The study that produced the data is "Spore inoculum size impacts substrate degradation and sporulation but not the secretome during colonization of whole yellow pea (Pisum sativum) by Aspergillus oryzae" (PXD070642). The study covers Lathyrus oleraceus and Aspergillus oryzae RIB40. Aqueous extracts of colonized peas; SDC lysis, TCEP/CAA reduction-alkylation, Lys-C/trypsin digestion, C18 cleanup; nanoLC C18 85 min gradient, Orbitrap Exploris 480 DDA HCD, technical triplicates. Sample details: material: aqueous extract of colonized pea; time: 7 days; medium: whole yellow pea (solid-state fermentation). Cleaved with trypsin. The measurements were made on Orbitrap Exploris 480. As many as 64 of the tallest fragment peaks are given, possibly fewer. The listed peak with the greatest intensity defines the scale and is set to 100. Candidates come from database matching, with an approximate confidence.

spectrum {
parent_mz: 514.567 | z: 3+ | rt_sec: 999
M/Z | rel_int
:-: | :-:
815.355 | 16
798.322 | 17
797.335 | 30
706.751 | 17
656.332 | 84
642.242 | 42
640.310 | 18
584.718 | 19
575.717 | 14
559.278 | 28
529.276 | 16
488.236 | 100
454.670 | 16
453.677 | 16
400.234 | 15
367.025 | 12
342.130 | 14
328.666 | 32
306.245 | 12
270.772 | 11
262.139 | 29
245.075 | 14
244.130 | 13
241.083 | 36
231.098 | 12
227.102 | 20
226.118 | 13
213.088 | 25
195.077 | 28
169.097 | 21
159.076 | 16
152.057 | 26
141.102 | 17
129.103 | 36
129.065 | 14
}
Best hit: DKPEEESAPAPEDK, probable
Formula: C64H100N16O28; Matched intensity: 57%; Cleavages seen: 6 of 13; Protein match: DNA, SC003 (AO090003000053, Q2UMC6); Organism: Aspergillus oryzae; Cleavage: one end was not made by the enzyme
What each peak is:
- 262.139: y2
- 488.236: y4
- 559.278: y5
- 656.332: y6
- 328.666: y6++
- 244.130: b2
- 815.355: b7
- 129.103: y1-H2O
- 226.118: b2-H2O
- 227.102: b2-NH3
- 797.335: b7-H2O
- 798.322: b7-NH3
- 141.102: internal-AP-CO
- 159.076: internal-SA
- 169.097: internal-AP
- 342.130: internal-PED